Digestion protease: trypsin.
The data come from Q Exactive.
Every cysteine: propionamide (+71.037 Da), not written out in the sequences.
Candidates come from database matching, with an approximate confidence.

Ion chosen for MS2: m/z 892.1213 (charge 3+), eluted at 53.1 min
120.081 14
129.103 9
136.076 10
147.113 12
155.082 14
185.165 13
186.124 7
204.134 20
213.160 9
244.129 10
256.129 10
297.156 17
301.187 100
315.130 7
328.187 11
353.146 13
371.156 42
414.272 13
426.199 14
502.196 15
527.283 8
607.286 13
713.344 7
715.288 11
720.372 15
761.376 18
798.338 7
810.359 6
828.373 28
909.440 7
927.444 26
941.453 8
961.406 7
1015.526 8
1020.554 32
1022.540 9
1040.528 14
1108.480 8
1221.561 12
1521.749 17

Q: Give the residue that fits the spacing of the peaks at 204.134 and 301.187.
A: The gap amounts to 97.053; the matching residue is proline (P) at residue mass 97.053.

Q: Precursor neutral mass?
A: Computed: 2673.342 Da. Method: (m/z − 1.00728) × 3.

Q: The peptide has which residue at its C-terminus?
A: K (lysine).

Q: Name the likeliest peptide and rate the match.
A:
1) IVDAQGEDVLIPGTDMPAQYFLPGK (0.99)

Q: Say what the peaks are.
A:
y1 +K: 147.113
y2 +G: 204.134
y3 +P: 301.187
y4 +L: 414.272
y9: 1020.554
y14: 1521.749
y14(2+): 761.376
b2 +IV: 213.160
b3 +D: 328.187
b5 +AQ: 527.283
b7 +GE: 713.344
b8 +D: 828.373
b9 +V: 927.444
b10 +L: 1040.528
y1-H2O: 129.103
y2-H2O: 186.124
b8-H2O: 810.359
b9-H2O: 909.440
a2: 185.165
internal-PG: 155.082
internal-PGT: 256.129
internal-PAQ: 297.156
internal-DAQ: 315.130
internal-PGTD: 371.156
internal-PGTDM: 502.196
internal-PAQYF: 607.286
internal-PAQYFL: 720.372
Imm-F: 120.081
Imm-Y: 136.076

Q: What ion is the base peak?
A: Peak m/z 301.187 -> y3: the last 3 residues (PGK), charge 1+.

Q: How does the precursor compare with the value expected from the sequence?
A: The error is +2.3 ppm, given a calculated m/z of 892.1193.

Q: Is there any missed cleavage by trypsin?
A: Zero missed sites.